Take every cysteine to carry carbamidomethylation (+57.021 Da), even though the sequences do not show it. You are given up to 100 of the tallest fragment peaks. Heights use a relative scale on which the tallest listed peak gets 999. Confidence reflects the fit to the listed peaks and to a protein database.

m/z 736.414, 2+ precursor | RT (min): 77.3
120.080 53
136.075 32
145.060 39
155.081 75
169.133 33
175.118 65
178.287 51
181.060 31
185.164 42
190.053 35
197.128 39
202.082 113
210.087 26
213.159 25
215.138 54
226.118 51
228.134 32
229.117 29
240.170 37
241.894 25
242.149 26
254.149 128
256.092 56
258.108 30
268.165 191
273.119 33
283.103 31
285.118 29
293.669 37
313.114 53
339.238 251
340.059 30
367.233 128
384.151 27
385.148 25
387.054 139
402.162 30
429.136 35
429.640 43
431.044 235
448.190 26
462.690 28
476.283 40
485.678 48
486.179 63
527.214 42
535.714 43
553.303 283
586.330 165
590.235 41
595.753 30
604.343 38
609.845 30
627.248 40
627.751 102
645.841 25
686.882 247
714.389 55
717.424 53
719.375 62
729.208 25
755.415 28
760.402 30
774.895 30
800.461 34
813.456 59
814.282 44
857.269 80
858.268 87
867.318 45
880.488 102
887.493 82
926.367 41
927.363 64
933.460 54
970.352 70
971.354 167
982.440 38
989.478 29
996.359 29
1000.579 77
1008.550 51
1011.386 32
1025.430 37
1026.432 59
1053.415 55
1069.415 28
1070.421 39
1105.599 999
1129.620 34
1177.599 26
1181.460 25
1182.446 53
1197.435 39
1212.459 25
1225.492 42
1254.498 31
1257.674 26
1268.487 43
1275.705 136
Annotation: 136.075 (Imm-Y), 169.133 (a2), 175.118 (y1), 197.128 (b2), 254.149 (b3), 268.165 (int(PGL)), 339.238 (a4), 367.233 (b4), 476.283 (y4), 553.303 (y9²⁺), 586.330 (y5-H2O), 604.343 (y5), 609.845 (y10²⁺), 686.882 (y12²⁺), 717.424 (y6), 755.415 (b7), 880.488 (y7), 1008.550 (y8), 1105.599 (y9), 1275.705 (y11)
Proposed sequence: VPGLPQYLQSLTR, firm
Intensity explained: 44%
Bonds covered: 10 of 12
From protein: tRNA (32-2'-O)-methyltransferase regulator THADA (THADA, Q6YHU6)

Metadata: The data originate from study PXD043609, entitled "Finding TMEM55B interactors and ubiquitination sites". The sample was sourced from Homo sapiens. Sample conditions: strain: U2OS; material: cells; genotype: overexpression of TMEM55B-GFP; extract: GFP immunoprecipitation, gel bands. The digest was prepared with trypsin. The instrument was Orbitrap Fusion Lumos, and the fragmentation method was HCD.